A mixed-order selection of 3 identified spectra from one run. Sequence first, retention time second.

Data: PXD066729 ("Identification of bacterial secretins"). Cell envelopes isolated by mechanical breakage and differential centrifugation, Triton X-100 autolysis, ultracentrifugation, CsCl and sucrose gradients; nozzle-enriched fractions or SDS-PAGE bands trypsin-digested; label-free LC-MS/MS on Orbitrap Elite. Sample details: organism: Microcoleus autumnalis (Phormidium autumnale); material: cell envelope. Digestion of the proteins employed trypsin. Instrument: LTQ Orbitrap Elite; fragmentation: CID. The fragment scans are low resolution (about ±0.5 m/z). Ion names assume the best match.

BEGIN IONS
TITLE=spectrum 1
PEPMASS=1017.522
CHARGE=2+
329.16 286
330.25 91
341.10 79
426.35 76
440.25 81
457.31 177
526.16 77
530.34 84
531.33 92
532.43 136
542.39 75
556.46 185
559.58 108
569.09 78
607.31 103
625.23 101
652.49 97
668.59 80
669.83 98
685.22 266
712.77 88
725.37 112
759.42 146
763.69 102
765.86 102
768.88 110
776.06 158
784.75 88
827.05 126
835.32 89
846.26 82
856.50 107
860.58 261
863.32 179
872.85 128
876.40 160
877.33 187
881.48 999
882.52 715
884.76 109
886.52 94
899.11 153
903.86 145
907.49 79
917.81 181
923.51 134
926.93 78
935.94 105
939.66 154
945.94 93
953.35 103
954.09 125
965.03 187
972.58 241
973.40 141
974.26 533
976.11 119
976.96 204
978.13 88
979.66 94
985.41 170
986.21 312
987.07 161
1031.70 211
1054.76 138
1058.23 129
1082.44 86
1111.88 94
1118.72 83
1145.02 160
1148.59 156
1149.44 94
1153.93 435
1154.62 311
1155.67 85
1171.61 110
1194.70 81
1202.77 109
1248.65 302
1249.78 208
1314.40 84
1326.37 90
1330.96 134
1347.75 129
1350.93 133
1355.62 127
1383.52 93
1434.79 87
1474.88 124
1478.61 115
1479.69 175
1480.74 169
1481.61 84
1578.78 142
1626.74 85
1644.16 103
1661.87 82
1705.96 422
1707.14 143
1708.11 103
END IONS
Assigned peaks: 881.48 y8+ | 882.52 y8+ iso1 | 1705.96 b15+ | 1248.65 y11+ | 329.16 y3+ | 685.22 y6+ | 1249.78 y11+ iso1 | 556.46 y5+ | 457.31 y4+ | 1707.14 b15+ iso1 | 1347.75 y12+ | 954.09 y17++ | 1478.61 b13+ | 531.33 a5+ | 440.25 y4-NH3+ | 668.59 y6-NH3+ | 542.39 b5-NH3+
Candidate: [+27.9949]-VTSWGQVTEHPVEVKPGR
Posterior probability: 0.85
RT (min): 27.4

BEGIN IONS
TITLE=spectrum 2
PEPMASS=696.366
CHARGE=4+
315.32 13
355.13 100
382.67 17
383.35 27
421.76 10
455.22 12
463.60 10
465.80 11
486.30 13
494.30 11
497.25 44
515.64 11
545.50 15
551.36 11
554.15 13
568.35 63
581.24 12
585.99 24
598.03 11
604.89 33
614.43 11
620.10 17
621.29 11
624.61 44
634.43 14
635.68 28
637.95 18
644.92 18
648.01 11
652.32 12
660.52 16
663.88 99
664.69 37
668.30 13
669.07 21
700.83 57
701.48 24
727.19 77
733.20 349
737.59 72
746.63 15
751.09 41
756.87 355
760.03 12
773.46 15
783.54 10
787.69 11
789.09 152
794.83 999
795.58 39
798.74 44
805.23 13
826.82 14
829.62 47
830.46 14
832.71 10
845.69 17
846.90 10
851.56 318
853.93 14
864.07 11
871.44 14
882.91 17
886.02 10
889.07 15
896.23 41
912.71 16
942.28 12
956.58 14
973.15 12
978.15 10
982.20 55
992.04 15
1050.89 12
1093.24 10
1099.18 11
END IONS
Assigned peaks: 794.83 y22+++ | 756.87 y21+++ | 733.20 y20+++ | 851.56 y24+++ | 789.09 y22-H2O+++ or y22-NH3+++ | 663.88 y12++ | 737.59 y13++ | 700.83 y19+++ | 982.20 y18++ | 829.62 y7+ | 896.23 y16++ | 830.46 y7+ iso1
Candidate: ETGINAPHTAGM[+15.9949]LFGVELVPFNRPAK
Posterior probability: 0.99
RT (min): 36.7

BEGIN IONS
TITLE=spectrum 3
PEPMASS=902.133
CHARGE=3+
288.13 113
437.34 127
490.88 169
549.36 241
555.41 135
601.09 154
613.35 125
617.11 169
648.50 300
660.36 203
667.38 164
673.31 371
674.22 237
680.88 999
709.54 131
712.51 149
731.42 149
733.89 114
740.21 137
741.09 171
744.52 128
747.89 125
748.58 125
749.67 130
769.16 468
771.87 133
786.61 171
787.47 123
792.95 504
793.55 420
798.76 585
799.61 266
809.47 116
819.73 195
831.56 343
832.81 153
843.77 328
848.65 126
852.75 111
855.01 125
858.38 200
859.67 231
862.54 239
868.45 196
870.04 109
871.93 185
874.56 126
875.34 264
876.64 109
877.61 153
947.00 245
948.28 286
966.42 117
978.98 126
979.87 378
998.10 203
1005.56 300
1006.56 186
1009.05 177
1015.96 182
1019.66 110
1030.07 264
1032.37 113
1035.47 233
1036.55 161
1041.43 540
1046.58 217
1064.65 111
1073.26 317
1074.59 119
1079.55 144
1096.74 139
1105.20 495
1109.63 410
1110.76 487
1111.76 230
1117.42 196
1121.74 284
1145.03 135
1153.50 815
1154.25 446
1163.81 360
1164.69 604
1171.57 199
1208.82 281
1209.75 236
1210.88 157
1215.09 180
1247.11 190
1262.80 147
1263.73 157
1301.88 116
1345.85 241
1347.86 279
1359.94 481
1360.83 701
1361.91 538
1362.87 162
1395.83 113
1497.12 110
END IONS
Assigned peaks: 798.76 y14++ | 1359.94 y12+ | 769.16 y20+++ | 1109.63 b10+ | 979.87 b18++ | 673.31 b12++ | 1163.81 y10+ | 648.50 y5+ | 1005.56 y8+ | 1208.82 b22++ or b11+ | 1345.85 b12+ | 549.36 y4+ | 1006.56 y8+ iso1 | 1262.80 y11+ | 555.41 b10++ | 771.87 b14++ | 748.58 b7+ | 876.64 y7+
Candidate: ITDAPHLVM[+15.9949]DVHPVGTEEVVFLNR
Posterior probability: 0.99
RT (min): 34.8